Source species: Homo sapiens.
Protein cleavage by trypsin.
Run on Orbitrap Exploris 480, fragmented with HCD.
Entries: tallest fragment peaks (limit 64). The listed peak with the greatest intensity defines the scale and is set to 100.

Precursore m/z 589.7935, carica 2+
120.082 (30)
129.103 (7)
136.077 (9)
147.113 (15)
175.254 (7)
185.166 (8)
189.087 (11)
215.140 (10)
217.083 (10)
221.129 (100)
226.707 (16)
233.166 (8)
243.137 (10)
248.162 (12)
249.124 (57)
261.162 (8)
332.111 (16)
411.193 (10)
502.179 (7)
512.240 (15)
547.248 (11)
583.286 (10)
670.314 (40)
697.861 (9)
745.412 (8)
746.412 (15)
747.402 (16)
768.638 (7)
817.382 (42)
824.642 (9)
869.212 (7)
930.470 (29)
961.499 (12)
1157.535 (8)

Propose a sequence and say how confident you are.
TFLFSATM[+31.9898]TK
Match confidence: strong, 90%

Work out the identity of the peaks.
147.113	y1
248.162	y2
411.193	y3
512.240	y4
583.286	y5
670.314	y6
817.382	y7
930.470	y8
249.124	b2
129.103	y1-H2O
221.129	a2
233.166	internal FL-CO
261.162	internal FL
120.082	imm. F

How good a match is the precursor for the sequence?
The m/z should be 589.7917 in theory, so the error is +3.0 ppm.